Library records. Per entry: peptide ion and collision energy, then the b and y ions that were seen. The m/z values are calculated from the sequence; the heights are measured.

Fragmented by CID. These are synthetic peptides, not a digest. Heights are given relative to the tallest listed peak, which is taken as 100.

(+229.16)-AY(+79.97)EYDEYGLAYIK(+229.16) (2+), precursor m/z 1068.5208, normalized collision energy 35
301.207=2 (b1)
376.276=93 (y1)
447.287=9 (y6(2+))
489.360=39 (y2)
528.818=11 (y7(2+))
544.237=8 (b2)
593.339=5 (y8(2+))
650.853=11 (y9(2+))
652.423=34 (y3)
673.280=19 (b3)
723.460=26 (y4)
732.385=8 (y10(2+))
836.544=34 (y5)
893.566=58 (y6)
918.421=12 (y12(2+))
951.370=100 (b5)
1056.629=37 (y7)
1080.412=22 (b6)
1185.672=46 (y8)
1243.476=29 (b7)
1300.497=36 (b8)
1413.581=26 (b9)
1463.762=12 (y10)
1484.618=31 (b10)
1592.805=5 (y11)
1647.682=19 (b11)
1760.766=34 (b12)
1835.834=11 (y12)

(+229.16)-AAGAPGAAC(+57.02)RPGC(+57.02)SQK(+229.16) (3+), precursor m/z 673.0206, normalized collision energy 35
296.187=1 (y3(2+))
301.207=25 (b1)
372.244=19 (b2)
376.276=10 (y1)
404.713=1 (y5(2+))
429.266=27 (b3)
453.239=14 (y6(2+))
500.303=58 (b4)
504.334=5 (y2)
531.290=7 (y7(2+))
556.795=42 (b10(2+))
591.366=11 (y3)
597.356=5 (b5)
605.322=3 (b11(2+))
611.305=7 (y8(2+))
633.832=5 (b12(2+))
646.824=7 (y9(2+))
654.377=13 (b6)
682.342=3 (y10(2+))
710.853=4 (y11(2+))
713.848=2 (b13(2+))
725.414=12 (b7)
751.397=14 (y4)
757.364=4 (b14(2+))
759.379=100 (y12(2+))
794.898=18 (y13(2+))
796.451=20 (b8)
808.418=10 (y5)
821.393=10 (b15(2+))
823.409=46 (y14(2+))
858.927=70 (y15(2+))
905.471=59 (y6)
956.482=4 (b9)
1061.572=1 (y7)
1112.583=2 (b10)
1221.603=1 (y8)
1292.640=1 (y9)
1363.677=3 (y10)
1517.751=2 (y12)

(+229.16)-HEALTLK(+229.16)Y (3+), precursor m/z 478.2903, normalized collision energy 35
284.158=11 (b3(2+))
326.715=8 (y3(2+))
433.781=15 (y5(2+))
447.766=16 (b6(2+))
496.272=5 (b2)
539.339=100 (y2)
567.309=30 (b3)
626.395=18 (b7(2+))
652.423=31 (y3)
680.393=23 (b4)
753.471=20 (y4)
781.441=9 (b5)
866.555=2 (y5)

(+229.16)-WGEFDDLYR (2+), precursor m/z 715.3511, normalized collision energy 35
338.182=3 (y2)
416.250=14 (b1)
451.266=79 (y3)
473.271=4 (b2)
566.293=67 (y4)
602.314=21 (b3)
681.320=3 (y5)
749.382=6 (b4)
828.389=17 (y6)
864.409=70 (b5)
957.431=4 (y7)
979.436=100 (b6)
1014.453=24 (y8)
1092.520=23 (b7)
1255.583=15 (b8)

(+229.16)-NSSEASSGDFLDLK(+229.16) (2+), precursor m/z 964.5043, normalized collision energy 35
344.213=7 (b1)
376.276=19 (y1)
431.245=6 (b2)
489.360=100 (y2)
518.277=8 (b3)
518.797=1 (y7(2+))
604.387=14 (y3)
605.829=3 (y9(2+))
647.320=30 (b4)
717.471=6 (y4)
718.357=20 (b5)
805.389=13 (b6)
864.539=66 (y5)
892.421=9 (b7)
949.442=9 (b8)
979.566=5 (y6)
1036.588=11 (y7)
1064.469=60 (b9)
1123.620=12 (y8)
1210.652=17 (y9)
1211.538=19 (b10)
1281.689=22 (y10)
1324.622=11 (b11)
1410.731=4 (y11)
1439.649=79 (b12)
1497.763=5 (y12)
1552.733=11 (b13)
1584.795=7 (y13)

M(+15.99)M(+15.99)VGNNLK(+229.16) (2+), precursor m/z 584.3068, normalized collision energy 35
295.078=33 (b2)
359.226=3 (y4(2+))
376.276=100 (y1)
394.146=29 (b3)
437.271=12 (y6(2+))
451.168=9 (b4)
489.360=46 (y2)
565.211=29 (b5)
603.403=21 (y3)
679.254=15 (b6)
717.446=16 (y4)
774.467=99 (y5)
792.338=26 (b7)
873.536=53 (y6)
1020.571=3 (y7)

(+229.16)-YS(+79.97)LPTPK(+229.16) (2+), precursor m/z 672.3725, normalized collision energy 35
376.276=8 (y1)
392.760=1 (y5(2+))
393.234=24 (b1)
473.328=100 (y2)
560.232=10 (b2)
574.376=11 (y3)
784.513=49 (y5)
871.416=4 (b5)
951.511=2 (y6)

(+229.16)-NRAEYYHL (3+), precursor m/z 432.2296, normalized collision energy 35
132.102=1 (y1)
250.661=2 (b2(2+))
269.161=2 (y2)
350.701=8 (b4(2+))
432.224=1 (y3)
500.314=9 (b2)
513.764=100 (b6(2+))
582.293=33 (b7(2+))
595.287=1 (y4)
863.457=1 (b5)
1026.521=1 (b6)

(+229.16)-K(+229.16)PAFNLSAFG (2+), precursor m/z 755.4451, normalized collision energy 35
494.261=1 (y5)
508.818=10 (b5(2+))
565.360=16 (b6(2+))
587.428=19 (b1)
608.876=61 (b7(2+))
644.395=100 (b8(2+))
684.481=2 (b2)
717.929=70 (b9(2+))
902.586=2 (b4)
923.462=6 (y9)
1016.629=3 (b5)
1129.713=3 (b6)
1216.745=2 (b7)
1287.782=2 (b8)

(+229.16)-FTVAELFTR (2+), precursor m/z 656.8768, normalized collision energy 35
276.167=3 (y2)
377.239=25 (b1)
423.235=5 (y3)
478.286=20 (b2)
536.319=87 (y4)
577.355=26 (b3)
665.362=5 (y5)
736.399=22 (y6)
777.434=100 (b5)
835.467=19 (y7)
890.518=48 (b6)
936.515=46 (y8)
1037.587=19 (b7)
1138.635=11 (b8)

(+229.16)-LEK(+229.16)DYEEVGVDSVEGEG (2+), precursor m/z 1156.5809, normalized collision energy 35
472.297=9 (b2)
732.903=17 (b8(2+))
761.414=25 (b9(2+))
810.948=23 (b10(2+))
829.555=2 (b3)
848.363=2 (y9)
868.461=100 (b11(2+))
911.977=19 (b12(2+))
944.582=32 (b4)
947.432=7 (y10)
961.512=14 (b13(2+))
1026.033=31 (b14(2+))
1054.544=15 (b15(2+))
1107.645=5 (b5)
1119.065=43 (b16(2+))
1236.688=10 (b6)
1365.730=15 (b7)
1368.580=3 (y13)
1464.799=20 (b8)
1521.820=4 (b9)
1620.889=8 (b10)
1735.915=4 (b11)
1822.948=1 (b12)
1840.865=1 (y15)